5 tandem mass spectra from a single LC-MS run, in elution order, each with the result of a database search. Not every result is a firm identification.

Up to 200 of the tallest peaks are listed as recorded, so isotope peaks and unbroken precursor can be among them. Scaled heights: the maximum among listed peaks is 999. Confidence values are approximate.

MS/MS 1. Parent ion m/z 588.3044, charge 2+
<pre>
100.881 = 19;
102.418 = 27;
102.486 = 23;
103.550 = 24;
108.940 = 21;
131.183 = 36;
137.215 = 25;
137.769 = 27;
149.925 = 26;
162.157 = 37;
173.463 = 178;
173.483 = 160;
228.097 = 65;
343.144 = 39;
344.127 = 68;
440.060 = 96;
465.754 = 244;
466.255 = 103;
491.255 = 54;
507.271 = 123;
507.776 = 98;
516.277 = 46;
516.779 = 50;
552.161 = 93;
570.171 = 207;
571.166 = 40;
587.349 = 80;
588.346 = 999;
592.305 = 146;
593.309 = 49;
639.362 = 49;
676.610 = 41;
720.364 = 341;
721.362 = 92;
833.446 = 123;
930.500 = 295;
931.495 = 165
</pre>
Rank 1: GSTPIQTTSQR
Reliability: very strong, 99%
PTMs: none
Precursor mass error: +0.0 ppm
Bonds covered: 6 of 10
From protein: assimilatory sulfite reductase (NADPH) (sir1, B6K8E8)
Protein positions: 214-224
Protein's organism: Schizosaccharomyces japonicus
Measured neutral mass: 1174.594 Da
Order taken from the database: G1-S2, T8-R11
Fragment assignments: 228.097 is b3-H2O, 465.754 is y8++, 466.255 is y8++ isotope, 491.255 is y4, 507.271 is y9-H2O++, 507.776 is y9-H2O++ isotope, 516.277 is y9++, 516.779 is y9++ isotope, 592.305 is y5, 593.309 is y5 isotope, 720.364 is y6, 721.362 is y6 isotope, 833.446 is y7, 930.500 is y8, 931.495 is y8 isotope

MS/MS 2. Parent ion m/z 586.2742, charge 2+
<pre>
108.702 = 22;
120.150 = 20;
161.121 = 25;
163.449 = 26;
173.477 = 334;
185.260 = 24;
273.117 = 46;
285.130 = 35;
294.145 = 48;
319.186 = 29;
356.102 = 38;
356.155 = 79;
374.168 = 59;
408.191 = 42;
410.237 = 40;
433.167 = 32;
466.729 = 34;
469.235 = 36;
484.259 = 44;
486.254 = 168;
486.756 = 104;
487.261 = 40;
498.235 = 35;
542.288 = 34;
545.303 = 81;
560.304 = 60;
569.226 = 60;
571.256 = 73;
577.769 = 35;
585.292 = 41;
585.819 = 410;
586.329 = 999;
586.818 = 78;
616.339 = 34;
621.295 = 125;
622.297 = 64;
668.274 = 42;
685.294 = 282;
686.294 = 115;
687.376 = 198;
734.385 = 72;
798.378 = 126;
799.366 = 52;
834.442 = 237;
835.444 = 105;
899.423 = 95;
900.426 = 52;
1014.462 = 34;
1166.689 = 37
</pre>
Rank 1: TGNTINYNM(+15.99)K
Reliability: very strong, 99%
PTMs: oxidation on M9
Precursor mass error: -0.1 ppm
Bonds covered: 6 of 9
From protein: Large ribosomal subunit protein eL39 (rpl39, B6K416)
Protein positions: 31-40
Protein's organism: Schizosaccharomyces japonicus
Measured neutral mass: 1170.534 Da
Order taken from the database: T1-N3, M9-K10
Fragment assignments: 273.117 is b3, 294.145 is y2, 356.155 is b4-H2O, 374.168 is b4, 408.191 is y3, 469.235 is b5-H2O, 498.235 is y8-H2O++, 571.256 is y4, 577.769 is precursor-NH3++, 621.295 is y5-CH4SO, 622.297 is y5-CH4SO isotope, 668.274 is y5-NH3, 685.294 is y5, 686.294 is y5 isotope, 798.378 is y6, 899.423 is y7, 900.426 is y7 isotope

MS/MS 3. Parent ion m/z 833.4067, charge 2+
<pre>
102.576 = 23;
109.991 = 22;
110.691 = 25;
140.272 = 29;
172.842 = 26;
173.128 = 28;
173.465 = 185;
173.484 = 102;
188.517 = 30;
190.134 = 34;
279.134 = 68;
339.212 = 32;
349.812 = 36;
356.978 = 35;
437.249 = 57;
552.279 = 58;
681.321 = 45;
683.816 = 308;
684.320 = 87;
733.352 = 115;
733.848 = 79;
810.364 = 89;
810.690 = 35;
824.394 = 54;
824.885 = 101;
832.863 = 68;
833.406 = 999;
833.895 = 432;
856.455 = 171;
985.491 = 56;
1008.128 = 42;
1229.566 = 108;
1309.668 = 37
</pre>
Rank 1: TVVHDEEPANLNEAK
Reliability: strong, 90%
PTMs: none
Precursor mass error: -1.0 ppm
Bonds covered: 6 of 14
From protein: acetyl-CoA C-acetyltransferase (erg10, B6JVK0)
Protein positions: 216-230
Protein's organism: Schizosaccharomyces japonicus
Measured neutral mass: 1664.799 Da
Order taken from the database: T1-V2, P8-K15
Fragment assignments: 173.128 is a2, 437.249 is b4, 552.279 is b5, 681.321 is b6, 683.816 is y12++, 684.320 is y12++ isotope, 733.352 is y13++, 733.848 is y13++ isotope, 810.364 is b7, 833.406 is precursor++, 856.455 is y8, 985.491 is y9, 1229.566 is y11

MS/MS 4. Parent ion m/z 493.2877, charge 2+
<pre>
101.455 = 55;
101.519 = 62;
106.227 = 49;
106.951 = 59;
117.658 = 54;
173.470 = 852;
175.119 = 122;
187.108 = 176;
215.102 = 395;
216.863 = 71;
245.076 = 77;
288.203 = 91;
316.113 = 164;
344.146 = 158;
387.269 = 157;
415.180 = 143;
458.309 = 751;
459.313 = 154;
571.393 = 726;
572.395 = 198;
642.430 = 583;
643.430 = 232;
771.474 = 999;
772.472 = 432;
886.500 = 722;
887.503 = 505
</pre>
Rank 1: VDEALAVLR
Reliability: very strong, 99%
PTMs: none
Precursor mass error: +0.5 ppm
Bonds covered: 8 of 8
From protein: Polyadenylate-binding protein (pabp, B6K6T8)
Protein positions: 605-613
Protein's organism: Schizosaccharomyces japonicus
Measured neutral mass: 984.561 Da
Order taken from the database: none
Fragment assignments: 175.119 is y1, 187.108 is a2, 215.102 is b2, 245.076 is internal DE, 288.203 is y2, 316.113 is internal DEA, 344.146 is b3, 387.269 is y3, 415.180 is b4, 458.309 is y4, 459.313 is y4 isotope, 571.393 is y5, 572.395 is y5 isotope, 642.430 is y6, 643.430 is y6 isotope, 771.474 is y7, 772.472 is y7 isotope, 886.500 is y8, 887.503 is y8 isotope

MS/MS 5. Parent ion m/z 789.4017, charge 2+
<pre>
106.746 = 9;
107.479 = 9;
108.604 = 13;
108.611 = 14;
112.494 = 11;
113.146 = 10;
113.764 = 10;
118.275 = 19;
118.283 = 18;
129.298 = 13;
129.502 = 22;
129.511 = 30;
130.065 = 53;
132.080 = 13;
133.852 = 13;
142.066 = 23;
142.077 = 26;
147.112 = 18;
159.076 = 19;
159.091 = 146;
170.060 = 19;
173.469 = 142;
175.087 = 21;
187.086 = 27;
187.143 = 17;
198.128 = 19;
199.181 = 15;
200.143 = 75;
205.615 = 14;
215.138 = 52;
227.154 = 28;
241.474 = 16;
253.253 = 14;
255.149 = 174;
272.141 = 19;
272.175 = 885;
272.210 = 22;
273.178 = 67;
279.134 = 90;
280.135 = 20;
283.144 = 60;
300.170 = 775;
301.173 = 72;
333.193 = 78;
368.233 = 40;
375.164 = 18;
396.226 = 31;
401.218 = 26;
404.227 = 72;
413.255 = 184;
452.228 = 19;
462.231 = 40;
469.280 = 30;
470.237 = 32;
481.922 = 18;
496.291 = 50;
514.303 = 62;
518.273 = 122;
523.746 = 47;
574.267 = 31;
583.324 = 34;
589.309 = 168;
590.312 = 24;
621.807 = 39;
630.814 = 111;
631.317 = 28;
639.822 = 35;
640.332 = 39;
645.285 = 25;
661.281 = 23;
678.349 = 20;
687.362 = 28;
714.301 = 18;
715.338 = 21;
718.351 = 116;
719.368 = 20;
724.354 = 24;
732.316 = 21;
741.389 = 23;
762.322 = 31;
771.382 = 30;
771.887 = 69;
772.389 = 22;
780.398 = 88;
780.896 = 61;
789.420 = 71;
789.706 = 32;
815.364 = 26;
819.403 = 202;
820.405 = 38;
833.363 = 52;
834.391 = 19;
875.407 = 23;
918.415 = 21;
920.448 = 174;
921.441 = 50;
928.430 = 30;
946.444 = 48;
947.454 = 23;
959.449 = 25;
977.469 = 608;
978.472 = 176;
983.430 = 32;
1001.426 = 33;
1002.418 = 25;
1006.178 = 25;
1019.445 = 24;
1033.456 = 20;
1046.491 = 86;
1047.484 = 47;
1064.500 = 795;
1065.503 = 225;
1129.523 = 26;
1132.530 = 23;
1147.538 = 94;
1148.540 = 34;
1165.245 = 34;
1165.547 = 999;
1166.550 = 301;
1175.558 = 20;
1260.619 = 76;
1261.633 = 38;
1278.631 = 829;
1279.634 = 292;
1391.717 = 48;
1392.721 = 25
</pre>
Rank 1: WIITC(+57.02)PFASHAFK
Reliability: moderate, 75%
Measured neutral mass: 1576.789 Da
Fragment assignments: 147.112 is y1, 159.076 is internal AS, 159.091 is W immonium, 187.143 is internal IT-CO, 215.138 is internal IT, 272.175 is a2, 273.178 is a2 isotope, 300.170 is b2, 301.173 is b2 isotope, 413.255 is b3, 496.291 is b4-H2O, 514.303 is b4, 523.746 is y9-H2O++, 574.267 is y10-H2O++, 589.309 is y5, 590.312 is y5 isotope, 630.814 is y11-H2O++, 631.317 is y11-H2O++ isotope, 639.822 is y11++, 687.362 is y12-H2O++, 771.382 is b6, 772.389 is b6 isotope, 780.398 is precursor-H2O++, 780.896 is precursor-H2O++ isotope, 1046.491 is y9-H2O, 1064.500 is y9, 1065.503 is y9 isotope, 1147.538 is y10-H2O, 1148.540 is y10-H2O isotope, 1165.547 is y10, 1166.550 is y10 isotope, 1260.619 is y11-H2O, 1261.633 is y11-H2O isotope, 1278.631 is y11, 1279.634 is y11 isotope, 1391.717 is y12, 1392.721 is y12 isotope

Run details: Organism(s): Schizosaccharomyces japonicus. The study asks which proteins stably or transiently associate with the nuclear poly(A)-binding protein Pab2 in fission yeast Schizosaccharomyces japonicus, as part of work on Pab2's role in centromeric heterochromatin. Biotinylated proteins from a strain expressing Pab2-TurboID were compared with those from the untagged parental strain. The proteins were cleaved with trypsin. Mass spectrometer Orbitrap Fusion, fragmentation HCD.